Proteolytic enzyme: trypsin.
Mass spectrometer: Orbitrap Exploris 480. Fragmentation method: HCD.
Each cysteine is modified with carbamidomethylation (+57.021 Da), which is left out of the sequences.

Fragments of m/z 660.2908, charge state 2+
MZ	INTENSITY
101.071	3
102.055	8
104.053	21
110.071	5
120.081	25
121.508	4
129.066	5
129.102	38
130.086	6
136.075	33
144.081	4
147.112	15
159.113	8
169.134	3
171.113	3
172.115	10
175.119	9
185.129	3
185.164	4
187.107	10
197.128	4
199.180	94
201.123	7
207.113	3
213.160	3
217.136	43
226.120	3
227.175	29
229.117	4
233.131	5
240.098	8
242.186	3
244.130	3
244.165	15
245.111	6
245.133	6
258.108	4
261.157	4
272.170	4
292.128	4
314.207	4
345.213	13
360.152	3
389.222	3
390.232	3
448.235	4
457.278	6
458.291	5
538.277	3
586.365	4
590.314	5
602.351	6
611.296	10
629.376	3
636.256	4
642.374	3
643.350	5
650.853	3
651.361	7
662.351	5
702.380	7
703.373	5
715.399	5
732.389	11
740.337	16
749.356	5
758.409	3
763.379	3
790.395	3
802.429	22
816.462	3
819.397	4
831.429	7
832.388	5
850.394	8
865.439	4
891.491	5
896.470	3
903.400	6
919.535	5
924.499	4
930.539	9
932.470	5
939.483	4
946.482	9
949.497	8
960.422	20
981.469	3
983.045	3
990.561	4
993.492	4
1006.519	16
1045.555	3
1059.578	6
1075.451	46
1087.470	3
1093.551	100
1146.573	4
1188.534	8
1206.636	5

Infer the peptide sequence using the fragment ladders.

In neutral form, the 2+ precursor at m/z 660.2908 has a mass of 1318.567 Da.

y series, C-terminal residue first, counted from water plus a proton (19.018):
y1 175.119: +156.101 = R
y? 448.235: +273.116 = a gap, perhaps C(+57.02) + L/I, or S + W
y? 611.296: +163.061 = Y
y? 740.337: +129.041 = E
y? 903.400: +163.063 = Y
y? 960.422: +57.022 = G
y? 1075.451: +115.029 = D
y? 1188.534: +113.083 = L/I
Taking the last y ion from MH+ leaves 131.04 = M

Reading, N- to C-terminus: MLDGYEY{273.116}R (unresolved stretches are given as masses). Any L could be I.

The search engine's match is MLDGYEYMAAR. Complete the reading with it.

MAA accounts for the 273.116 gap (calc. 273.115).
Calculated mass 1318.569 Da; observed 1318.567 Da.

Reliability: very strong, 99%
Peak assignments:
y1	175.119
y4	448.235
y5	611.296
y6	740.337
y7	903.400
y8	960.422
y9	1075.451
y10	1188.534
b2	245.133
a2	217.136
E immonium	102.055
M immonium	104.053
Y immonium	136.075
Probably co-isolated: LISGFSEQITPK (2+, m/z 660.36): y1 147.112, b2 227.175, y2 244.165, b3 314.207, y3 345.213, y6 715.399, y7 802.429, y8 949.497, y9 1006.519, y10 1093.551, y11 1206.636